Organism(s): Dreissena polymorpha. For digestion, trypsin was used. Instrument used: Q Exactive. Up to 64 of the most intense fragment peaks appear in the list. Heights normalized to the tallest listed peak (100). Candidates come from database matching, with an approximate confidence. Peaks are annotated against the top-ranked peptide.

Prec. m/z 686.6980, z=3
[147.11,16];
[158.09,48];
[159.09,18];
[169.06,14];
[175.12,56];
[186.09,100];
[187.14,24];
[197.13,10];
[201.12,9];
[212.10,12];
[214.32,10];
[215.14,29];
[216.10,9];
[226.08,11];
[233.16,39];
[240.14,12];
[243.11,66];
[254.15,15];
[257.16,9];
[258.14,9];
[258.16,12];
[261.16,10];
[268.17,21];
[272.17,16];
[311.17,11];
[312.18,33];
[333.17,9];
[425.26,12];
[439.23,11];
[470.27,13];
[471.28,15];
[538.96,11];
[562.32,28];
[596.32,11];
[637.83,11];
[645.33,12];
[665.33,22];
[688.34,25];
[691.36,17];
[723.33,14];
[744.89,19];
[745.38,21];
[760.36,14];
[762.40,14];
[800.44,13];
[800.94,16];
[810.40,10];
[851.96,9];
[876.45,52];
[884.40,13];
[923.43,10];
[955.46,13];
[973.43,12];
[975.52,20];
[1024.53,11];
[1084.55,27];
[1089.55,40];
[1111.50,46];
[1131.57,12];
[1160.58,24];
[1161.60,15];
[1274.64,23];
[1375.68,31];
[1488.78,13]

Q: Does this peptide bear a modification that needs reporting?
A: Nope.

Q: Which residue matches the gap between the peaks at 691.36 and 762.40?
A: Measured gap 71.04 versus residue mass 71.04: a match to alanine (A).

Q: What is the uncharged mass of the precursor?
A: From (m/z − 1.00728) × 3 we get 2057.072 Da.

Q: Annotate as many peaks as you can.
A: {"y1": 175.12, "y2": 312.18, "y3": 425.26, "y4": 562.32, "y5": 691.36, "y6": 762.40, "y7": 876.45, "y8": 975.52, "y9": 1089.55, "y10": 1160.58, "y11": 1274.64, "y11++": 637.83, "y12": 1375.68, "y12++": 688.34, "y13": 1488.78, "y13++": 744.89, "y15++": 851.96, "b2": 186.09, "b3": 243.11, "y6-NH3": 745.38, "b2-NH3": 169.06, "b3-NH3": 226.08, "b5-H2O": 439.23, "a2": 158.09, "int(LT-CO)": 187.14, "int(LT-H2O)": 197.13, "int(LT)": 215.14, "int(TN)": 216.10}

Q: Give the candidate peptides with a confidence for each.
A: NAGLTILTNANVNAEHIHR
ID confidence: 0.99